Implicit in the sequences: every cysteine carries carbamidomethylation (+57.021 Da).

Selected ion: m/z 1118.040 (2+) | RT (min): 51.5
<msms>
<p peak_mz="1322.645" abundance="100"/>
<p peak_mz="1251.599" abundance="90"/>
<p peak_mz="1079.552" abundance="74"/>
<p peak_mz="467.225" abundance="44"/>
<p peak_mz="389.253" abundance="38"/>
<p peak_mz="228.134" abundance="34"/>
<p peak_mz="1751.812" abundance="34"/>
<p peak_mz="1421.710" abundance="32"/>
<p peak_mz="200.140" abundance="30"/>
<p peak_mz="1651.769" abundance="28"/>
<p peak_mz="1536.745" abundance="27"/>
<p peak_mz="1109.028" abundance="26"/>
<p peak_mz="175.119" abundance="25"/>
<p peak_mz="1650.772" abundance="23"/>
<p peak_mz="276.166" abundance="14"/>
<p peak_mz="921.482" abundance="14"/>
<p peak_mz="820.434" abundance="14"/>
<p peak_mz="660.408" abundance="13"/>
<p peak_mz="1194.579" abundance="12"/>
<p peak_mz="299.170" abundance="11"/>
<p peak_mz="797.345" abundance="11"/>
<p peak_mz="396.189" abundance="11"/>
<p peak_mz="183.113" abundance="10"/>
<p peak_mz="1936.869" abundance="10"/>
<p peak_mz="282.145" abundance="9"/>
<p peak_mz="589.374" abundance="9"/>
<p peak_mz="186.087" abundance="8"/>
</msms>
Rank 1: QVANATNDVAGDGTTCATVLTR
Estimated confidence: 99%
Modified residues: only the fixed ones
Calculated mass: 2234.0597 Da
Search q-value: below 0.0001
Protein match: Chaperonin CPN60-2, mitochondrial (LOC101250927, A0A3Q7I956)
Residues: 107-128
Species: Solanum lycopersicum
Precursor neutral mass: 2234.065 Da
Order not shown by the fragments: Q1-V2, N4-A5, G13-T14, T18-V19
Annotation: {"y1": 175.12, "AN internal": 186.09, "a2": 200.14, "b2": 228.13, "y2": 276.17, "b3-17": 282.15, "b3": 299.17, "y3": 389.25, "b4-17": 396.19, "b5-17": 467.23, "y5": 589.37, "y6": 660.41, "b8-17": 797.35, "y7": 820.43, "y8": 921.48, "y10": 1079.55, "p-18^2": 1109.03, "y11": 1194.58, "y12": 1251.60, "y13": 1322.65, "y14": 1421.71, "y15": 1536.75, "y16": 1650.77, "y16+i": 1651.77, "y17": 1751.81}

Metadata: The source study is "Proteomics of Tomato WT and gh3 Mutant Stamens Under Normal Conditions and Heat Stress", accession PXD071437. The sample was sourced from Solanum lycopersicum. Sample conditions: strain: Micro-Tom; material: stamens from 10 mm floral buds. The peptides come from proteins digested with trypsin. The spectra were recorded on Q Exactive.